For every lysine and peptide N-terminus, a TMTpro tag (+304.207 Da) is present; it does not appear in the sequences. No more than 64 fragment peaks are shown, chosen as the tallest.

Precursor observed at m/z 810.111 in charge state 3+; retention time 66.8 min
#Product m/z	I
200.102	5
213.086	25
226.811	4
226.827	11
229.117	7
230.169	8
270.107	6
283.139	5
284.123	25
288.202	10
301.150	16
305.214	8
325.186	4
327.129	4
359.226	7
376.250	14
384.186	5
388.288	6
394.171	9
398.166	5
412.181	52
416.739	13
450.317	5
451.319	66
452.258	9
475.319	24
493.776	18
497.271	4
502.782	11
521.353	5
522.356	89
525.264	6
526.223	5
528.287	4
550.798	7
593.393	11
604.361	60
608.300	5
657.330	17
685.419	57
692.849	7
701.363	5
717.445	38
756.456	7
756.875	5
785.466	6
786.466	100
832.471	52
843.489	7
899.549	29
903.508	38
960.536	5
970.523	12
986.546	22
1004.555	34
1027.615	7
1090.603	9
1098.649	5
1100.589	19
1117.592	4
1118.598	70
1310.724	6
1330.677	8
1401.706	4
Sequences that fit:
1) AVEIDATNPDAQITYAK (confidence 99%)
PTMs: only the fixed ones
Explained intensity: 78%
Bonds covered: 15 of 16
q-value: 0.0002
Protein match: Uncharacterized protein (Bd0075, Q6MRK3)
Fragment assignments: y1 451.32, y2 522.36, y3 685.42, y4 786.47, y5 899.55, y6 1027.62, y7 1098.65, y9 1310.72, b1 376.25, b2 475.32, b3 604.36, b4 717.45, b5 832.47, b6 903.51, b7 1004.56, b8 1118.60, b10 1330.68, b11 1401.71, b7-H2O 986.55, b8-H2O 1100.59, a8 1090.60, int(AQ) 200.10, int(PD) 213.09, int(VE) 229.12, int(PDA) 284.12, int(NPD) 327.13, int(ATNP) 384.19, int(NPDA) 398.17, int(PDAQ) 412.18, int(PDAQI) 525.26, tag ion 305.21

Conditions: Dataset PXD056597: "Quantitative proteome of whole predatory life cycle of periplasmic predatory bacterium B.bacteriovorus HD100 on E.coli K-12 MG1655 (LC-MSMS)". Source species: Bdellovibrio bacteriovorus HD100. Sample conditions: strain: HD100 and K-12 MG1655; material: cell pellet; genotype: wild type; medium: Ca/HEPES buffer. The enzyme used for digestion was trypsin. The instrument in this experiment was Orbitrap Fusion Lumos.